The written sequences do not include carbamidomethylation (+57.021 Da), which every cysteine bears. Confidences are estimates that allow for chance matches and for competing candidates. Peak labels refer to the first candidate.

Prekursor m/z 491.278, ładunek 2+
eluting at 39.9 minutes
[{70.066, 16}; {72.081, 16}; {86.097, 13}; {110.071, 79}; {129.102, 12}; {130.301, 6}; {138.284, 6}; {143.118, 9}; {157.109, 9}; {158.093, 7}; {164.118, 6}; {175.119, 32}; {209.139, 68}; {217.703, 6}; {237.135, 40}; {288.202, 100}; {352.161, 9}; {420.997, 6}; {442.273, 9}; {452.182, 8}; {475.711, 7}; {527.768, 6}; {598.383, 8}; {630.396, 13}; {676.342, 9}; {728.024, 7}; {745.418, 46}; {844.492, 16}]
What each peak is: [(175.119, "y1"), (288.202, "y2"), (630.396, "y5"), (745.418, "y6"), (844.492, "y7"), (237.135, "b2"), (352.161, "b3"), (157.109, "y1-H2O"), (158.093, "y1-NH3"), (676.342, "b6-H2O"), (209.139, "a2"), (72.081, "imm V"), (86.097, "imm L/I"), (110.071, "imm H")]
Proposed sequence: HVDVKDLR
Conf.: very high, 99%
Alternative assignments: n/a
Modifications: none | Molecular formula: C42H72N14O13 | Calculated monoisotopic mass: 980.5403 Da | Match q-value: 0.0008 | Residues whose order the peaks leave open: V4-D6

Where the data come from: The study covers Leishmania tarentolae and Trypanosoma cruzi cruzi. Digestion enzyme: trypsin. Instrument: Q Exactive.